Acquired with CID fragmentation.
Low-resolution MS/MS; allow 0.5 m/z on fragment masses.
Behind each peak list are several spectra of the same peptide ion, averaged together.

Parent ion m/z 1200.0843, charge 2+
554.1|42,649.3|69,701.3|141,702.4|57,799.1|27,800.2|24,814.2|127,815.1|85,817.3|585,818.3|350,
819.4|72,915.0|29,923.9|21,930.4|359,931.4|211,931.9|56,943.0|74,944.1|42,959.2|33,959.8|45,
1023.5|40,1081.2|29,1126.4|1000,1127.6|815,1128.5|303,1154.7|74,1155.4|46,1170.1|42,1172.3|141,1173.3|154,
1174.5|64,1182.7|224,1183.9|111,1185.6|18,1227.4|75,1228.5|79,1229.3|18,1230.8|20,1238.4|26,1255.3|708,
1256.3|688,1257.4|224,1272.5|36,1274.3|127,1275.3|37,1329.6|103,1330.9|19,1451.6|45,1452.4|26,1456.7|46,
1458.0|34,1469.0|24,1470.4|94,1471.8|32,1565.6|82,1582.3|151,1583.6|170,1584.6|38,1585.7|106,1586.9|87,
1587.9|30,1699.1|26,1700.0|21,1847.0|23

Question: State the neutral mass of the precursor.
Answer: Take the m/z, subtract 1.00728, multiply what remains by 2, and you get 2398.154 Da.

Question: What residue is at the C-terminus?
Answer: Arginine, i.e. R.

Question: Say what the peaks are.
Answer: 649.3 y_5+, 817.3 y_7+, 930.4 y_8+, 1126.4 y_10+, 1227.4 y_11+, 1456.7 y_13+, 1585.7 y_14+, 1023.5 y_18++, 554.1 b_5+, 701.3 b_6+, 814.2 b_7+, 1172.3 b_10+, 799.1 y_7-H2O+, 1155.4 b_10-NH3+, 1451.6 b_13-H2O+, 1565.6 b_14-NH3+, 702.4 b_6+ isotope, 815.1 b_7+ isotope, 818.3 y_7+ isotope, 931.4 y_8+ isotope, 1127.6 y_10+ isotope, 1452.4 b_13-H2O+ isotope

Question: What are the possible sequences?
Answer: Q[Gln->pyro-Glu]ELEAFIEQTTPVLPASEEER
Certainty: very high

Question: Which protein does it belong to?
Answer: ATP-dependent Clp protease ATP-binding subunit ClpA (clpA, P0ABH9), residues 56 to 76.

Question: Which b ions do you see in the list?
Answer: b5, b6, b7 and b10.

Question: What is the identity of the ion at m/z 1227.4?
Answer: At m/z 1227.4: y_11+, corresponding to the last 11 residues (TPVLPASEEER), charge 1+.

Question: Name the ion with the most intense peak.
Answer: m/z 1126.4: y_10+, the last 10 residues (PVLPASEEER), charge 1+.